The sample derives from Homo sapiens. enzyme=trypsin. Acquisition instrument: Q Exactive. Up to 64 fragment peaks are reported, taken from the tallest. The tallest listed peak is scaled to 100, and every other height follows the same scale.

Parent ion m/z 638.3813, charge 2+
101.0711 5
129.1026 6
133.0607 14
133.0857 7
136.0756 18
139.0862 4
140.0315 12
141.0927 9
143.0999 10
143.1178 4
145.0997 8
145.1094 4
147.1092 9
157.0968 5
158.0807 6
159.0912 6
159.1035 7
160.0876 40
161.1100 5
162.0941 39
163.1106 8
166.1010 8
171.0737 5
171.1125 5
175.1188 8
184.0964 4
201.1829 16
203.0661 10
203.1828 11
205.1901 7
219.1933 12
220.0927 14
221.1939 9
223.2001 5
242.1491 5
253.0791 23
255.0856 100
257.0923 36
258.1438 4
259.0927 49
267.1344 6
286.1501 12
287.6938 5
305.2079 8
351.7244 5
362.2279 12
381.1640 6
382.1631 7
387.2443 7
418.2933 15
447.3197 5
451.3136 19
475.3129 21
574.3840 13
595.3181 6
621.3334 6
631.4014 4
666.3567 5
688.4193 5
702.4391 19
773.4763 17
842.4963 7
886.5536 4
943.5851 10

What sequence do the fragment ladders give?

Precursor m/z = 638.3813, charge = 2+, neutral mass = 1274.748 Da.

With a proton (1.007) as the starting point, the b ladder from the N-terminus reads:
b1 362.2279: +361.2206 = G with the terminal +304.21
b2 475.3129: +113.0850 = L/I
b3 574.3840: +99.0711 = V
b4 702.4391: +128.0551 = Q
b5 773.4763: +71.0372 = A
b6 886.5536: +113.0773 = L/I
b7 943.5851: +57.0315 = G
Going from the last b ion to the whole peptide (MH+ minus water): 314.16 = a gap (residues unknown)

Putting the steps together: [+304.2054]-GLVQALG<gap 314.16>. This is not a full sequence. Leu and Ile weigh the same, so both are written L.

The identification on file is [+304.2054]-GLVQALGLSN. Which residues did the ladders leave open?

- LSN: calculated 314.159, observed 314.16
Total: 1274.750 Da calculated, 1274.748 Da from the precursor.

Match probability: 0.99
Fragment assignments: [(101.0711, "Imm-Q"), (133.0607, "y1"), (203.0661, "y2-NH3"), (220.0927, "y2"), (305.2079, "tag ion"), (362.2279, "b1"), (447.3197, "a2"), (475.3129, "b2"), (574.3840, "b3"), (702.4391, "b4"), (773.4763, "b5"), (886.5536, "b6"), (943.5851, "b7")]